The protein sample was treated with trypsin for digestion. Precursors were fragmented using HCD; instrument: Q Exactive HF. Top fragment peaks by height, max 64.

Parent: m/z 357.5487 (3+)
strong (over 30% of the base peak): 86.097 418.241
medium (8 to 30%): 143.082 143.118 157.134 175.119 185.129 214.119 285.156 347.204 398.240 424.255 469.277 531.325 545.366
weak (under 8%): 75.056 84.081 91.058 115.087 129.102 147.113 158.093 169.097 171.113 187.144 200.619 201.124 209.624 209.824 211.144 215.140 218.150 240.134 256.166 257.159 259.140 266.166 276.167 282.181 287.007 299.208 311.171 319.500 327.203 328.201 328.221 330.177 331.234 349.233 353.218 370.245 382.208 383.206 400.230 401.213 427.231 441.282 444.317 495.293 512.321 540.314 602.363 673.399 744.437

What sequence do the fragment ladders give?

From precursor m/z 357.5487 and charge 3+, the neutral mass comes to 1069.624 Da.

Beginning at water plus a proton (19.018), read the y ions from the C-terminus:
y1 175.119: +156.101 = R
y2 276.167: +101.048 = T
y3 347.204: +71.037 = A
y4 418.241: +71.037 = A
y5 531.325: +113.084 = L/I
y6 602.363: +71.038 = A
y7 673.399: +71.036 = A
y8 744.437: +71.038 = A
Between the last y ion and the whole peptide (MH+): 326.19 = unidentified residues

b series read N-terminus first; origin at a proton (1.007):
b2 185.129: +184.122 = a mass that would fit A + L/I
b3 256.166: +71.037 = A
b4 327.203: +71.037 = A
b5 398.240: +71.037 = A
b6 469.277: +71.037 = A
b7 540.314: +71.037 = A

The steps fix [gap 184.122]AAAAALAATR, where a mass stands for residues that they leave open. Leu and Ile weigh the same, so both are written L.

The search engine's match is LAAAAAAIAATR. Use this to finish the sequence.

184.122 Da is LA, whose residues add up to 184.121.
The whole peptide comes to 1069.624 Da, against 1069.624 measured.

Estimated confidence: 0.99
Assignments:
* 86.10 = imm(L/I)
* 418.24 = y4
* 347.20 = y3
* 469.28 = b6
* 157.13 = a2
* 531.33 = y5
* 398.24 = b5
* 285.16 = internal AAAA
* 175.12 = y1
* 214.12 = internal AAA
* 185.13 = b2
* 143.08 = internal AA
* 327.20 = b4
* 276.17 = y2
* 115.09 = internal AA-CO
* 256.17 = b3
* 602.36 = y6
* 540.31 = b7
* 441.28 = a6
* 259.14 = y2-NH3
* 370.25 = a5
* 673.40 = y7
* 299.21 = a4
* 257.16 = y5-H2O++
* 158.09 = y1-NH3
* 328.20 = y7-H2O++
* 512.32 = a7
* 744.44 = y8
* 401.21 = y4-NH3
* 330.18 = y3-NH3
* 209.62 = y4++
* 266.17 = y5++
* 200.62 = y4-H2O++
* 400.23 = y4-H2O